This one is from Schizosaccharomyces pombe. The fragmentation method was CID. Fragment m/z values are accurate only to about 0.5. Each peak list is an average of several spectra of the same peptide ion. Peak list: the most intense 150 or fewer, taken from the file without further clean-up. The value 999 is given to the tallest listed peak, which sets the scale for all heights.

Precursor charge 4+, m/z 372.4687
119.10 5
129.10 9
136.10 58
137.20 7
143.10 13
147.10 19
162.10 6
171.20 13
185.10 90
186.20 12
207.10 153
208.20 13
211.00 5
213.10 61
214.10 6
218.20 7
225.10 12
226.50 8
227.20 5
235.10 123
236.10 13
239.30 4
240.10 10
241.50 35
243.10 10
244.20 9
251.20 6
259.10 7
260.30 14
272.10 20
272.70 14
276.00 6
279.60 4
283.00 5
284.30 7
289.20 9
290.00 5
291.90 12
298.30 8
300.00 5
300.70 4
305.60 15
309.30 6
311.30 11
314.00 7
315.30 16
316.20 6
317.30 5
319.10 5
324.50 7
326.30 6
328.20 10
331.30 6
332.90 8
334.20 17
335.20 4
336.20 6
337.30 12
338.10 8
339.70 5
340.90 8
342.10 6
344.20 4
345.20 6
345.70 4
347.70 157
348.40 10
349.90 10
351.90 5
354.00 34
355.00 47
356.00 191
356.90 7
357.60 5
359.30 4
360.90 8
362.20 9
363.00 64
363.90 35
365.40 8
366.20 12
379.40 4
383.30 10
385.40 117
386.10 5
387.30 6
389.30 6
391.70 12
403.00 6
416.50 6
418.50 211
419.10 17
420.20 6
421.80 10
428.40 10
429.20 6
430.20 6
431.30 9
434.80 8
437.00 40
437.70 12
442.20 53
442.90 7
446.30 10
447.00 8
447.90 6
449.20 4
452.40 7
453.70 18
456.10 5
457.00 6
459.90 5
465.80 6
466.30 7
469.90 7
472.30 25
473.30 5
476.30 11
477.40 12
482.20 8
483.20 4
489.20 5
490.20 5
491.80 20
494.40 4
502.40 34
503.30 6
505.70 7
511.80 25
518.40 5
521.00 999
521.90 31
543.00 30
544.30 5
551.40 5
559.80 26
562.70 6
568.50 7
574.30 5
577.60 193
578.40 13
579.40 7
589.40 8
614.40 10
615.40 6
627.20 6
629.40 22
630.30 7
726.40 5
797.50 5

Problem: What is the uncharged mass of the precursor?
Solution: From (m/z − 1.00728) × 4 we get 1485.846 Da.

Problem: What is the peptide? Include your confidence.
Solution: YAVLPAHALVHAPK, probability 0.99

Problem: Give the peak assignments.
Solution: y10++ at 521.00, y12+++ at 418.50, y11++ at 577.60, y10+++ at 347.70, a2 at 207.10, b2 at 235.10, y11+++ at 385.40, y8++ at 437.00, y9++ at 472.30

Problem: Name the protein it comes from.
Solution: Zinc-type alcohol dehydrogenase-like protein C1773.06c (SPBC1773.06c, O94564), residues 121 to 134.

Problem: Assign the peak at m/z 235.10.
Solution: The ion observed at m/z 235.10 is b2. It represents the first 2 residues (YA), charge 1+.

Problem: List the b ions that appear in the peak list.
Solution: b2.

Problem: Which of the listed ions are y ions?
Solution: y8, y9, y10, y11 and y12.